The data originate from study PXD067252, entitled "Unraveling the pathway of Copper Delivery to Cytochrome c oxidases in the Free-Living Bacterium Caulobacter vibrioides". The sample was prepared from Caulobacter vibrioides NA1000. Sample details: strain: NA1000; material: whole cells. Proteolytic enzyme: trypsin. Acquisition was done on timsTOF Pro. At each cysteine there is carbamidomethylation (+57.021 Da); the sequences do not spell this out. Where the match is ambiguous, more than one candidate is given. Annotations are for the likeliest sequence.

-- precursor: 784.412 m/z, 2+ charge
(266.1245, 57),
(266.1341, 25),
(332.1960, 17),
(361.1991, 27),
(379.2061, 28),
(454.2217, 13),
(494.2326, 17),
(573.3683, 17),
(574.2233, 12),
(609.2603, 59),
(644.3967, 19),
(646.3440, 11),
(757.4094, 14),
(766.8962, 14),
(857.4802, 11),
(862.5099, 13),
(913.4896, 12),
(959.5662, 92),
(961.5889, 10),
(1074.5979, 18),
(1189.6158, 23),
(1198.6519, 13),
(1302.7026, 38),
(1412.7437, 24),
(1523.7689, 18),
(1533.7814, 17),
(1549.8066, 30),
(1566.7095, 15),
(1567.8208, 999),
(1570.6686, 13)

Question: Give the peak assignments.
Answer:
y5: 573.3683
y6: 644.3967
y8: 862.5099
y9: 959.5662
y10: 1074.5979
y11: 1189.6158
y12: 1302.7026
b2: 266.1245
b3: 379.2061
b4: 494.2326
b5: 609.2603
y13-H2O: 1412.7437
b3-H2O: 361.1991
parent: 1567.8208

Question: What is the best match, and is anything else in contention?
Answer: HQLDDPAFAALLTR
Posterior probability: 99%